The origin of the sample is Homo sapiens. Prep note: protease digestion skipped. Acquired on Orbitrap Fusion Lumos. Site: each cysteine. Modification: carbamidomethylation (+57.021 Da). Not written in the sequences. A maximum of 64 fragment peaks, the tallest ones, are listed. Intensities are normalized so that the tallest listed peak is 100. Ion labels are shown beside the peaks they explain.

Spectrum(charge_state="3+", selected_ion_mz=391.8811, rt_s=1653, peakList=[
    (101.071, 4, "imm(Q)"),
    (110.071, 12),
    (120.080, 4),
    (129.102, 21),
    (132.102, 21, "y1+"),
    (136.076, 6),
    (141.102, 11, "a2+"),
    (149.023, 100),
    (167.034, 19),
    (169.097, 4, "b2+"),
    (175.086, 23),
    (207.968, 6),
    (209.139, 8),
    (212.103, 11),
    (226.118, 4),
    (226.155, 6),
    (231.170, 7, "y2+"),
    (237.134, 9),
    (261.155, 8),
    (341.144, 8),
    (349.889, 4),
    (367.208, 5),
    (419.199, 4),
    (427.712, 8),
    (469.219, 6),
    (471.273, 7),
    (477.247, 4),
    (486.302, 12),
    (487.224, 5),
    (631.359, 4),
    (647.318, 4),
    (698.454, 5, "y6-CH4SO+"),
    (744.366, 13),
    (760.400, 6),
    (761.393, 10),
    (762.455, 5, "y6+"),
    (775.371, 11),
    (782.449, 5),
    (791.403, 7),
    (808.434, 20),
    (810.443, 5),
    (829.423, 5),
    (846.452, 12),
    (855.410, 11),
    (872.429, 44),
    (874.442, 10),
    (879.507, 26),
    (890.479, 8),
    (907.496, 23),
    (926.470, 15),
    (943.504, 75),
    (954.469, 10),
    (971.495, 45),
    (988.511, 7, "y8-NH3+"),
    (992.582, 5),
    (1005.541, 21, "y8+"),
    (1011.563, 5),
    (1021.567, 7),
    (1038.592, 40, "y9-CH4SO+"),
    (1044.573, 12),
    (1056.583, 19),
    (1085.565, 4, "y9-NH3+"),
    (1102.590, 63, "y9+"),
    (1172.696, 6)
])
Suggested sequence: APNEKM[Oxidation]KQVL
Reliability: high
Modified residues: oxidation on M6
Molecular formula: C50H88N14O16S
Calculated mass: 1172.6223 Da
Precursor error: -0.7 ppm
Backbone bonds with an ion: 5 of 9
Residues the ladder does not order: N3-E4, K5-Q8